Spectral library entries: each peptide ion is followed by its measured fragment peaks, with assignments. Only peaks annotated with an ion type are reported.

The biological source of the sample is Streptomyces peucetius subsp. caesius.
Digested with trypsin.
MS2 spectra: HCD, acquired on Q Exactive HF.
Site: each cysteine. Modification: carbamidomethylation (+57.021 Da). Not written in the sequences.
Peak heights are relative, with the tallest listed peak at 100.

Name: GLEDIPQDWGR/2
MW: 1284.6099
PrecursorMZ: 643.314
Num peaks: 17
102.056 10 immonium E
143.118 62 a2
171.113 38 b2
175.119 50 y1
226.119 7 int PQ
227.066 10 int ED-H2O
232.141 6 y2
245.077 19 int ED
300.156 10 b3
341.147 9 int PQD
358.164 6 int LED
379.686 8 y6²⁺
415.184 13 b4
418.220 27 y3
661.302 6 y5
758.358 100 y6
871.445 11 y7
Probability: 99%

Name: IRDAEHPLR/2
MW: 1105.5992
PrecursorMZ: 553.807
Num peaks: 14
86.097 28 immonium L/I
175.119 100 y1
253.166 39 b2-NH3
270.195 13 b2
361.684 14 b6²⁺
368.232 15 y3-NH3
385.262 13 y3
522.315 53 y4
545.302 33 p-NH3²⁺
585.299 38 b5
722.365 54 b6
837.420 40 y7
904.498 16 a8
932.491 14 b8
Probability: 98%